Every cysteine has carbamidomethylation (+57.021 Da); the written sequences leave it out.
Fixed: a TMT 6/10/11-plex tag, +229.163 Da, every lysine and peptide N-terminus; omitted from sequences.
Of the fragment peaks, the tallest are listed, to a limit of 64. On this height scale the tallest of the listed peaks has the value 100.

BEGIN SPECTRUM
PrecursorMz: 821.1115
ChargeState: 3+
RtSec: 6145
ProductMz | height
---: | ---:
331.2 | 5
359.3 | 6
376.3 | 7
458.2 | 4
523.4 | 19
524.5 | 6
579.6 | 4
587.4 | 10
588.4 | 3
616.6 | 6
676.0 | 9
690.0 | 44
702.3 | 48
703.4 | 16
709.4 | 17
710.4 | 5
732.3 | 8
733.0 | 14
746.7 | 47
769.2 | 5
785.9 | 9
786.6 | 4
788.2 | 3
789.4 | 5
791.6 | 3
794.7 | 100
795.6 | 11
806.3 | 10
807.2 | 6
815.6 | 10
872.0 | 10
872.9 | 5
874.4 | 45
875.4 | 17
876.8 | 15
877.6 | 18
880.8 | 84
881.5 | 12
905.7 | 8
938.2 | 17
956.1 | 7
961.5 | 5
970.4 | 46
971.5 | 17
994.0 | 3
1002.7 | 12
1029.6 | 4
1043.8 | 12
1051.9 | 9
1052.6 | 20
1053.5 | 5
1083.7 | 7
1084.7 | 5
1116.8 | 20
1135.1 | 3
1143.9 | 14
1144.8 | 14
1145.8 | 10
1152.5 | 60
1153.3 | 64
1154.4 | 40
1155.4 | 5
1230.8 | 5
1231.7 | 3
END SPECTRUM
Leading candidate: EVEDGDKFIFNGEFK
Match confidence: 99%
PTMs: only the fixed ones | Elemental formula: C105[13C]12H176N21[15N]3O33 | Precursor error: -0.8 ppm | Intensity explained: 60% | Protein match: Cullin-4A (CUL4A, Q13619) | Position in protein: 647-661 | Species: Homo sapiens | Order taken from the database: G5-D6, F10-N11
Matched peaks: 794.7 y9++, 880.8 y11++, 702.3 b4, 746.7 b9++, 970.4 y6 or b13++, 874.4 b6, 690.0 b8++, 523.4 y2, 875.4 b6 13C, 709.4 y4, 938.2 y12++, 703.4 b4 13C, 876.8 b11++, 1002.7 y13++, 1043.8 b14++, 872.0 y11-NH3++ or y11-H2O++, 587.4 b3, 785.9 y9-NH3++ or y9-H2O++, 1051.9 y14++, 905.7 b12++, 376.3 y1, 1083.7 y7, 524.5 y2 13C, 1230.8 y8, 1084.7 y7 13C, 710.4 y4 13C, 331.2 a1, 458.2 b2, 1231.7 b7, 588.4 b3 13C

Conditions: Sample source (organism): Homo sapiens. Recorded for this sample: fraction: 2. Proteins were cut into peptides with trypsin. Setup: Orbitrap Fusion Lumos, CID. Fragment m/z values are accurate only to about 0.5.